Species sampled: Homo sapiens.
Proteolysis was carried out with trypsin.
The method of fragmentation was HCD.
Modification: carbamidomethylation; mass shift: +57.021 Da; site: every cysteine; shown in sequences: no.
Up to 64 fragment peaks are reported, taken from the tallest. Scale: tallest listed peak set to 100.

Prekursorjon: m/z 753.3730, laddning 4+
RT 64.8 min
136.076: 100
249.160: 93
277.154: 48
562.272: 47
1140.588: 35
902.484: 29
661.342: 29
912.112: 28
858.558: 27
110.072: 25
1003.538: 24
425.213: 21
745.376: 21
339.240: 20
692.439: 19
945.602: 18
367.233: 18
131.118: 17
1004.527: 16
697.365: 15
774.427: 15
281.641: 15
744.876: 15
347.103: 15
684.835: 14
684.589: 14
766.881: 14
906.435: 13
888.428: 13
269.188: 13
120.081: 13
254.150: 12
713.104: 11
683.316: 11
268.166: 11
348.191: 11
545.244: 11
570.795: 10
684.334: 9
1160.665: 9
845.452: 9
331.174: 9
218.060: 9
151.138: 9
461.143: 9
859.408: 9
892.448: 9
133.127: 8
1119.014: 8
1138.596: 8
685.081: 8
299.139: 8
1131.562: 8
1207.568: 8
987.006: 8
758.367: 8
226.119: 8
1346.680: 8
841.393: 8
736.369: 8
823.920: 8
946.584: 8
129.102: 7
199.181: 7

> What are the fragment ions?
[(425.213, "y3"), (562.272, "y4"), (281.641, "y4^2"), (661.342, "y5"), (331.174, "y5^2"), (774.427, "y6"), (902.484, "y8"), (1003.538, "y9"), (1346.680, "y12"), (766.881, "y13^2"), (888.428, "y23^3"), (912.112, "y24^3"), (684.334, "y24^4"), (277.154, "b2"), (348.191, "b3"), (683.316, "b12^2"), (1119.014, "b20^2"), (545.244, "y4-NH3"), (758.367, "y13-NH3^2"), (249.160, "a2"), (110.072, "imm. H"), (120.081, "imm. F"), (136.076, "imm. Y"), (684.589, "y24^4 iso1"), (684.835, "y24^4 iso2"), (685.081, "y24^4 iso3")]

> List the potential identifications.
YLASGSFDKCVHIWNTQTGALVHSYR
Confidence: 99%